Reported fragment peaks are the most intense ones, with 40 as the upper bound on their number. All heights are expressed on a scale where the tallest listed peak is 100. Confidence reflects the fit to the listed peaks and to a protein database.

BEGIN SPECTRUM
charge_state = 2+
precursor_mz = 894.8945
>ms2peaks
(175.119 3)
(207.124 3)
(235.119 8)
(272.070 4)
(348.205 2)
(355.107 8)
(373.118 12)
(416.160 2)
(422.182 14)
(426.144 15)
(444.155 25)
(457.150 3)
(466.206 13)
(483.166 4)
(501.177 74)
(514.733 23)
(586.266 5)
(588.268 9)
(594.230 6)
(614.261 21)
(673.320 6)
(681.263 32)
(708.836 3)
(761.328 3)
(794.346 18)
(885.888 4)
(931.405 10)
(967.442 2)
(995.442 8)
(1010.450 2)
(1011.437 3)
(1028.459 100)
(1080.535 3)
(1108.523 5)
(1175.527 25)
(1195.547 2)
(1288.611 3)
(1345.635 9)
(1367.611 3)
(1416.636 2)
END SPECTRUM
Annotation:
175.119  y1+
422.182  y3+
594.230  y5+
681.263  y6+
794.346  y7+
931.405  y8+
466.206  y8++
1028.459  y9+
514.733  y9++
1175.527  y10+
588.268  y10++
1288.611  y11+
1345.635  y12+
673.320  y12++
708.836  y13++
272.070  b2+
373.118  b3+
444.155  b4+
501.177  b5+
614.261  b6+
761.328  b7+
995.442  b9+
1108.523  b10+
1195.547  b11+
1367.611  b13+
1010.450  y9-H2O+
1011.437  y9-NH3+
355.107  b3-H2O+
426.144  b4-H2O+
483.166  b5-H2O+
416.160  a4+
586.266  a6+
967.442  a9+
1080.535  a10+
885.888  p-H2O++
207.124  int. PH-CO
235.119  int. PH
348.205  int. PHI
Match: C[+57.0215]Q[-17.0265]TAGLFPHISGDC[+57.0215]SR (confidence 75%)
Measured neutral mass: 1787.774 Da

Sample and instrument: Sample origin: Drosophila melanogaster. The study asks how the Drosophila endopeptidase Neprilysin 4 (Nep4) regulates SERCA-inhibitory Sarcolamban micropeptides, and through them muscle contraction and heart function. In this dataset, anti-GFP pull-downs from third instar larvae expressing GFP-tagged Nep4 in muscle were run to find interaction partners. Label-free quantification was planned against GFP-only control genotypes. Sample conditions: material: third instar larvae; genotype: mef2-Gal4 > UAS-Nep4A::roGFP (muscle overexpression of GFP-tagged Nep4); treatment: bait: Nep4A::roGFP; extract: anti-GFP pull-down, on-bead tryptic digest. Peptides were generated by digestion with trypsin. MS/MS acquired on Q Exactive.